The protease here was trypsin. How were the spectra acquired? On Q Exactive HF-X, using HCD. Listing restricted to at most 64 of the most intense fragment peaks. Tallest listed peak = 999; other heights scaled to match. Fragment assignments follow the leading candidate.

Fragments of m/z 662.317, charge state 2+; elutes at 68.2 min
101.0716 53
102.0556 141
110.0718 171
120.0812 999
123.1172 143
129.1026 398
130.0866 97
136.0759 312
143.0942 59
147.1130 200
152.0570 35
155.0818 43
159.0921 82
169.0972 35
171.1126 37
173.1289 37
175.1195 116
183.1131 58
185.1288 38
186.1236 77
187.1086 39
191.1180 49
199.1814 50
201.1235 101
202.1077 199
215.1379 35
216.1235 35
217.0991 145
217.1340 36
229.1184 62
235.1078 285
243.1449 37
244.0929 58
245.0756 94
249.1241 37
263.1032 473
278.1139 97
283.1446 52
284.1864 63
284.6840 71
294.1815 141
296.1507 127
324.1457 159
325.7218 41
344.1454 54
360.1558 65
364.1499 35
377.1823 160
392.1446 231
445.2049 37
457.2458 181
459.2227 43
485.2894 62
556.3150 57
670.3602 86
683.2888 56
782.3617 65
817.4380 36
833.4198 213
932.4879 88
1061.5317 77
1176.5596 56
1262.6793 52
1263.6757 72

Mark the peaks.
147.11 is y1 +K | 294.18 is y2 +F | 457.25 is y3 +Y | 556.32 is y4 +V | 670.36 is y5 +N | 833.42 is y6 +Y | 932.49 is y7 +V | 1061.53 is y8 +E | 1176.56 is y9 +D | 263.10 is b2 +FD | 392.14 is b3 +E | 129.10 is y1-H2O | 130.09 is y1-NH3 | 235.11 is a2 | 364.15 is a3 | 201.12 is internal EV-CO | 229.12 is internal EV | 245.08 is internal DE | 278.11 is internal YN | 344.15 is internal DEV | 377.18 is internal VYN | 102.06 is Imm-E | 120.08 is Imm-F | 136.08 is Imm-Y

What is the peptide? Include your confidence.
FDEVYNVYFK (99%)

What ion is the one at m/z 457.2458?
mz=457.2458; ion=y3; description=the last 3 residues (YFK), charge 1+